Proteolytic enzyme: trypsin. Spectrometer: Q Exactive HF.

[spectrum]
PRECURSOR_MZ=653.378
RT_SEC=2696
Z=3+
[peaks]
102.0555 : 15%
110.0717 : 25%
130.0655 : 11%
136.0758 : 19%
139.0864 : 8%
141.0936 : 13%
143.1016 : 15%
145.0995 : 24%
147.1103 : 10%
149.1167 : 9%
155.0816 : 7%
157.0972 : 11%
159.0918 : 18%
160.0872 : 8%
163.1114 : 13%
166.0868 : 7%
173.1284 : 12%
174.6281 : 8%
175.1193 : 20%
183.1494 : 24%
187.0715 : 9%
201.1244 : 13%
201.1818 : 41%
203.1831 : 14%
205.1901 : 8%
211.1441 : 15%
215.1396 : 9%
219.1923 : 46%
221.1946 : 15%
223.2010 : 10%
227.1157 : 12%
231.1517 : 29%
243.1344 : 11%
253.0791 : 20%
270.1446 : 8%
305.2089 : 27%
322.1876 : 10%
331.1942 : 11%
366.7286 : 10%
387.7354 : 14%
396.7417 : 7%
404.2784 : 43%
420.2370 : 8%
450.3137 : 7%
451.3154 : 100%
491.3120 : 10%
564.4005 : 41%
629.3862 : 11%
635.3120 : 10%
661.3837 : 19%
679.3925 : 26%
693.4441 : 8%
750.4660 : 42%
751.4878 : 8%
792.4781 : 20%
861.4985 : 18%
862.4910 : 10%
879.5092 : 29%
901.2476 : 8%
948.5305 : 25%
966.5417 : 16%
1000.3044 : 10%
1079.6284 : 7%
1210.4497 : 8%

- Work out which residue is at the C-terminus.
  That is lysine (K).

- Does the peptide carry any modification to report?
  Yes. Present: an iTRAQ 8-plex tag on the N-terminus and an iTRAQ 8-plex tag on K13.

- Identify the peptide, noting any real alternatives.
  [iTRAQ8plex]-VSSTLSSLEGELK[iTRAQ8plex] [very strong, 99%]

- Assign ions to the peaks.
  m/z 451.3154: y1
m/z 564.4005: y2
m/z 693.4441: y3
m/z 750.4660: y4
m/z 404.2784: b1
m/z 491.3120: b2
m/z 679.3925: b4
m/z 792.4781: b5
m/z 879.5092: b6
m/z 966.5417: b7
m/z 1079.6284: b8
m/z 366.7286: y4-H2O^2+
m/z 862.4910: y5-NH3
m/z 661.3837: b4-H2O
m/z 861.4985: b6-H2O
m/z 948.5305: b7-H2O
m/z 102.0555: E immonium

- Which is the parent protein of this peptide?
  Arginine kinase Lit v 2 (B0FRF9), residues 152 to 164; it is shared, with other genes numbering 3.

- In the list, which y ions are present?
  y1, y2, y3 and y4.